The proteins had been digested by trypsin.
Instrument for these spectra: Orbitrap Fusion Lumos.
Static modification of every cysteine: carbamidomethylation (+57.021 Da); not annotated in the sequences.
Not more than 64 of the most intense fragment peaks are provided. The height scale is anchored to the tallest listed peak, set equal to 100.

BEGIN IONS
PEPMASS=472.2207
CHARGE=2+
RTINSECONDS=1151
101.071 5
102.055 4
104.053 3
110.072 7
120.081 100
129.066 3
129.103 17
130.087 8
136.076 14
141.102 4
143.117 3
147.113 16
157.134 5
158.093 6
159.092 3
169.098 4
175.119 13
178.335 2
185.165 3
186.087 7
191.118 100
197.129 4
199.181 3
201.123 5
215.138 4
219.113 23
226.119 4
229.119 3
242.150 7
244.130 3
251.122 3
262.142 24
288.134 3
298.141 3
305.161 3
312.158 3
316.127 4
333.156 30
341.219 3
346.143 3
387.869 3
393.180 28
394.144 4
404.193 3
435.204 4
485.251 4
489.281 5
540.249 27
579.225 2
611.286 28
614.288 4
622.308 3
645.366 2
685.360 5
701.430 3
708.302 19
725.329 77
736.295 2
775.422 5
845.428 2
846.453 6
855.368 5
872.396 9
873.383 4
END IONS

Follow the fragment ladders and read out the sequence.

For the precursor at m/z 472.2207 in charge state 2+, the neutral mass is 942.427 Da.

y series read C-terminus first; origin at water plus a proton (19.018):
y1 147.113: +128.095 = K
y2 262.142: +115.029 = D
y3 393.180: +131.038 = M
y4 540.249: +147.069 = F
y5 611.286: +71.037 = A
y6 725.329: +114.043 = N
y7 872.396: +147.067 = F
Spacing between the final y ion and MH+: 71.04 = A

Start at 1.007 (a proton) and follow the b series from the N-terminus:
b2 219.113: +218.106 = a gap that could be A + F
b3 333.156: +114.043 = N
b4 404.193: +71.037 = A

The peptide that matches is AFNAFMDK, with a calculated mass of 942.427 Da.

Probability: 99%
Assigned peaks: 191.118 (a2), 120.081 (immonium F), 725.329 (y6), 333.156 (b3), 393.180 (y3), 611.286 (y5), 540.249 (y4), 262.142 (y2), 219.113 (b2), 708.302 (y6-NH3), 129.103 (y1-H2O), 147.113 (y1), 872.396 (y7), 130.087 (y1-NH3), 186.087 (int. NA), 158.093 (int. NA-CO), 855.368 (y7-NH3), 394.144 (int. FMD), 316.127 (b3-NH3), 305.161 (a3), 104.053 (immonium M), 244.130 (y2-H2O), 404.193 (b4)